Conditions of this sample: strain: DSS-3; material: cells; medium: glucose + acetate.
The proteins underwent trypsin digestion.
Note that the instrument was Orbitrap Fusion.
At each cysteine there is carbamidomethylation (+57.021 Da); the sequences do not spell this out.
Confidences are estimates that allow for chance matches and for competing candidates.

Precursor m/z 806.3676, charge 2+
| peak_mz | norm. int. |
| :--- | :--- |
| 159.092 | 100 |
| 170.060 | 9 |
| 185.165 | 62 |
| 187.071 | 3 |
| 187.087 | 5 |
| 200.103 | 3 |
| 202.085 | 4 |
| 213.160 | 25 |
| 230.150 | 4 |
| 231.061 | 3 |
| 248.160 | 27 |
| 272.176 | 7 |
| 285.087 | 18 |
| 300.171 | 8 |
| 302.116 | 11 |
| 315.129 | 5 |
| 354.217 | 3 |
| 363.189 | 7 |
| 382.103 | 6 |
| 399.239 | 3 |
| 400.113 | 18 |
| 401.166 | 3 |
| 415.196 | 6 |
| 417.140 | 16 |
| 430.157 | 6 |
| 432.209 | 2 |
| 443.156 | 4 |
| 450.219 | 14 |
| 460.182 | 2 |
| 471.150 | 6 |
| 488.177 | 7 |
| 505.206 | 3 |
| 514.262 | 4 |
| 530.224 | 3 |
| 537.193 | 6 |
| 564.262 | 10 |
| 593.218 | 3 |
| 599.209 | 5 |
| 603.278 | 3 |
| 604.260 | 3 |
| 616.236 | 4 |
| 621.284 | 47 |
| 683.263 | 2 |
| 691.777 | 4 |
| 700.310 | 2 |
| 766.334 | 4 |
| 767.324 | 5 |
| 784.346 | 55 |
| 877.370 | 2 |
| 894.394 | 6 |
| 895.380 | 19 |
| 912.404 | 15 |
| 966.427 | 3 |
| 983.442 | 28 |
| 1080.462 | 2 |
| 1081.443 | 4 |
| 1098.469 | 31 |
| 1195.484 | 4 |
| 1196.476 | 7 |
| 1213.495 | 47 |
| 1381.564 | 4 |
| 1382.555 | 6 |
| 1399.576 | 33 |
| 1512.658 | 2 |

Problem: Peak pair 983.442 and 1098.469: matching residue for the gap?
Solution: Subtraction gives 115.027, which matches the residue mass of aspartate (D) (115.027).

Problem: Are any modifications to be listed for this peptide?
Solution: No modification to report.

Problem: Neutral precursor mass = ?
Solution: From (m/z − 1.00728) × 2 we get 1610.721 Da.

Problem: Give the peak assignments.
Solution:
159.092	imm(W)
185.165	a2+
187.071	int. DA
200.103	int. AQ
213.160	b2+
230.150	y2-H2O+
231.061	int. DD
248.160	y2+
272.176	int. LW-CO
300.171	int. LW
315.129	int. DAQ
363.189	y3+
399.239	b3+
415.196	int. LWD
417.140	int. WDD
430.157	int. DDAQ
432.209	y4-H2O+
450.219	y4+
488.177	int. WDDA
514.262	b4+
530.224	int. LWDD
564.262	y5+
603.278	y6-H2O+
604.260	y6-NH3+
621.284	y6+
691.777	y12-NH3++
766.334	y7-H2O+
767.324	y7-NH3+
784.346	y7+
894.394	y8-H2O+
895.380	y8-NH3+
912.404	y8+
983.442	y9+
1080.462	y10-H2O+
1081.443	y10-NH3+
1098.469	y10+
1195.484	y11-H2O+
1196.476	y11-NH3+
1213.495	y11+
1381.564	y12-H2O+
1382.555	y12-NH3+
1399.576	y12+
1512.658	y13+

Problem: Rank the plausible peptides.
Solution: VLWDDAQYGNSDTK
Confidence: near certain, 99%
Other candidates: nothing close

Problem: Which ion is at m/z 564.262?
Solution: The ion y5+ gives the peak at m/z 564.262; it corresponds to the last 5 residues (NSDTK), charge 1+.

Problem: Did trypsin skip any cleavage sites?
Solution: Missed cleavages: none.

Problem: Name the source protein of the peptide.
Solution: 2-oxoglutarate dehydrogenase E1 component (sucA, Q5LXC7, Ruegeria pomeroyi), residues 841 to 854.